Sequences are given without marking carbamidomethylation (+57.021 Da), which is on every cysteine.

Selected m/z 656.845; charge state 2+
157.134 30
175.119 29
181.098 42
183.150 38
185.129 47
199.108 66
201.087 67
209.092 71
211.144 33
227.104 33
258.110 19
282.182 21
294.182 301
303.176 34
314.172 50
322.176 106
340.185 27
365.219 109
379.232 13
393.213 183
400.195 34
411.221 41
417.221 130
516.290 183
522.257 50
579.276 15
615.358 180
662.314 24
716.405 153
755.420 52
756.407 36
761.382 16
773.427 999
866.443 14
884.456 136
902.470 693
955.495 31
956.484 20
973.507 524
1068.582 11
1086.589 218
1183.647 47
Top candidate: EPLAEGTVVNQR
Certainty: secure
Chemical formula: C55H93N17O20 | Cleavages seen: 11 of 11 | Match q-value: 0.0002 | Protein match: Alanyl-tRNA editing protein Aarsd1 (LOC113498042, A0A7E5VZF1)
Assignments:
157.13  int(LA-CO)
175.12  y1
183.15  int(PL-CO)
185.13  int(LA)
199.11  a2
201.09  int(AE)
209.09  b2-H2O
211.14  int(PL)
227.10  b2
258.11  int(AEG)
282.18  int(PLA)
303.18  y2
314.17  int(LAE)
322.18  b3-H2O
340.19  b3
393.21  b4-H2O
400.20  y3-NH3
411.22  b4
417.22  y3
516.29  y4
522.26  b5-H2O
579.28  b6-H2O
615.36  y5
716.41  y6
755.42  y7-H2O
756.41  y7-NH3
773.43  y7
884.46  y8-H2O
902.47  y8
955.50  y9-H2O
956.48  y9-NH3
973.51  y9
1068.58  y10-H2O
1086.59  y10
1183.65  y11

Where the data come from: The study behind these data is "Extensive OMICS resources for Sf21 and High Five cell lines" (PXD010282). Organisms in this study: Spodoptera frugiperda and Trichoplusia ni. Recorded for this sample: strain: High Five; material: cells; extract: tryptic peptides, high pH reversed-phase prefractionated; method: MaxQuant Andromeda peak list, HCD FTMS. Enzymatic digestion was performed using trypsin. Fragment peaks have been charge-reduced to 1+ wherever their charge could be determined.